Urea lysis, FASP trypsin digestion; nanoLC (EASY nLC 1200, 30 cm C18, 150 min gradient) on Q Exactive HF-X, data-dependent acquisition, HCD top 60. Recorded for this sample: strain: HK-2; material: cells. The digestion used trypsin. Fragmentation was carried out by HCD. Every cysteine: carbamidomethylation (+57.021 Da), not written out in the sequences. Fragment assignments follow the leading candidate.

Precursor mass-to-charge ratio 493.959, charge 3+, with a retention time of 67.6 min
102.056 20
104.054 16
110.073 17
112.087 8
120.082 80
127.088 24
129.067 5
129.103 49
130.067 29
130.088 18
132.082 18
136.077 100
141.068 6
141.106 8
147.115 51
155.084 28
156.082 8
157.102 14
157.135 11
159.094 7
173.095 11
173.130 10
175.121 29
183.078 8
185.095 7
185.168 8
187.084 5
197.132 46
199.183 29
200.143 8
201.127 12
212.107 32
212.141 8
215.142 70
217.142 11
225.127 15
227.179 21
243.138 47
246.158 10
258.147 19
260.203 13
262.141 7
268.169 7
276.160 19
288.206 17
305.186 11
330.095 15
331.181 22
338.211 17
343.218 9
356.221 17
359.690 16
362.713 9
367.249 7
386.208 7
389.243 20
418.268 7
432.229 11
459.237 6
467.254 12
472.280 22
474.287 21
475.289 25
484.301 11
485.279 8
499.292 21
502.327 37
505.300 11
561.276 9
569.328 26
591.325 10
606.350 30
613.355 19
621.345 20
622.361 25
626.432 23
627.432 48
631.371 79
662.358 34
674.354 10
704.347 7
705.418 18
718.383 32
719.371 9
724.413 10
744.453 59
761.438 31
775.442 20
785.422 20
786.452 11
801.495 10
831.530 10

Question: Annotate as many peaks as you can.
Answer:
147.12	y1 +K
305.19	y3 +AS
418.27	y4 +L
505.30	y5 +S
606.35	y6 +T
705.42	y7 +V
386.21	b4
499.29	b5 +I
662.36	b6 +Y
775.44	b7 +L
129.10	y1-18
130.09	y1-17
201.13	y4-17(2+)
185.10	b4-17(2+)
136.08	Y immonium

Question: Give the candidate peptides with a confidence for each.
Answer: {"KDAAIYLVTSLASK": 0.99}